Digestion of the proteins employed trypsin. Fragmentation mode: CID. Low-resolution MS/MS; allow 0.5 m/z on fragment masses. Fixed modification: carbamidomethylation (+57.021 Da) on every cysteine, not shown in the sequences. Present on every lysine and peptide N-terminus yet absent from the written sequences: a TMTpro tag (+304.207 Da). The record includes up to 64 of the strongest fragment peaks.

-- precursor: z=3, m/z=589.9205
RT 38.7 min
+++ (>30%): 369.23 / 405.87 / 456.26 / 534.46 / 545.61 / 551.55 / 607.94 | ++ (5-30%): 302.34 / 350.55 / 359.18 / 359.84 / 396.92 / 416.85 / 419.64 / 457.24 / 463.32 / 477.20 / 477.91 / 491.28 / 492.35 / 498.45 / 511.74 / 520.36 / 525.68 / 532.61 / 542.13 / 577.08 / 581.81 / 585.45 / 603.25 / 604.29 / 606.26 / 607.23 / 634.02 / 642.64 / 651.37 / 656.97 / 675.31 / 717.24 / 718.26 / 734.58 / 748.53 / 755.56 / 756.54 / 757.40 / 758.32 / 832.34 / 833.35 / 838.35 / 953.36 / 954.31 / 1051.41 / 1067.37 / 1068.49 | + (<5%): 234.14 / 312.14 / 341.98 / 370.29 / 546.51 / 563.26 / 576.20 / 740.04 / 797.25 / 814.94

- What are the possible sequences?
  WDS[Phospho]YDNFSGHR (0.99)

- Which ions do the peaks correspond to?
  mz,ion
456.26,y4
607.94,b7-H3PO4++
534.46,b6-H3PO4++
369.23,y3
477.20,b5-H3PO4++
603.25,y5
953.36,b5-H3PO4
359.18,y6++
717.24,y6
498.45,y8++
748.53,b10-H3PO4++
1067.37,b6-H3PO4
491.28,b1
832.34,y7
457.24,y4 M+1
838.35,b4-H3PO4
606.26,b2
302.34,y5++
675.31,b3-H3PO4
1068.49,b6-H3PO4 M+1
416.85,y7++
656.97,b7++
463.32,a1
954.31,b5-H3PO4 M+1
532.61,y9-H3PO4++
581.81,y9++
718.26,y6 M+1
833.35,y7 M+1
651.37,b8-H3PO4++
604.29,y5 M+1
1051.41,b5
492.35,b1 M+1
607.23,b2 M+1
312.14,y2
370.29,y3 M+1
797.25,b10++

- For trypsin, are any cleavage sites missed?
  Missed sites: 0.

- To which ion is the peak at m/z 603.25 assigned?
  The ion at m/z 603.25 is y5, corresponding to the last 5 residues (FSGHR), charge 1+.

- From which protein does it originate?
  Tensin-1 (Tns1, E9Q0S6), residues 507 to 517.

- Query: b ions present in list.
  b1, b2, b5, b7 and b10.